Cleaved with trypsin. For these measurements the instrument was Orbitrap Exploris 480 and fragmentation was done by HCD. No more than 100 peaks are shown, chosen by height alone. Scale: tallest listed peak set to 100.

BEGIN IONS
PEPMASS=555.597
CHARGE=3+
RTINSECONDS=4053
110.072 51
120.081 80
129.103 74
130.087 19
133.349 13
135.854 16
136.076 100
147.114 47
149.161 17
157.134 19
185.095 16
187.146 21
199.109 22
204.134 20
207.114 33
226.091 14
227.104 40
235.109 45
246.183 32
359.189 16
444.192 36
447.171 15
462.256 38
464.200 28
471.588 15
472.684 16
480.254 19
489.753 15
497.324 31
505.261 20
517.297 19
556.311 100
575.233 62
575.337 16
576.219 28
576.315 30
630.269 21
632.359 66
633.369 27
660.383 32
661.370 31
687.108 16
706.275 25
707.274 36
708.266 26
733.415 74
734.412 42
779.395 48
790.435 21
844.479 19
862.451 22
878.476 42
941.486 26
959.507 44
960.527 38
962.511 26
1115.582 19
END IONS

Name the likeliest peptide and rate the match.
MPSMQMPETGLSEVK
Assignment confidence: 0.99

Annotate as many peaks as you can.
733.415 is y7 | 129.103 is y1-H2O | 632.359 is y6 | 575.233 is b5 | 147.114 is y1 | 959.507 is y9 | 734.412 is y7 isotope | 462.256 is y4 | 444.192 is int(PSMQ) | 246.183 is y2 | 633.369 is y6 isotope | 941.486 is y9-H2O | 706.275 is b6 | 862.451 is y8 | 130.087 is y1-NH3 | 480.254 is y9^2 | 575.337 is y5 | 447.171 is b4

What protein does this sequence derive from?
Heat shock protein beta-6 (HSPB6, A0A6J0VBQ9, Pogona vitticeps), residues 54 to 68.

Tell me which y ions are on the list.
y1, y2, y4, y5, y6, y7, y8 and y9.

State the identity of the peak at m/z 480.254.
Assignment for m/z 480.254: y9^2, i.e. the last 9 residues (PETGLSEVK), charge 2+.

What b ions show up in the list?
b4, b5 and b6.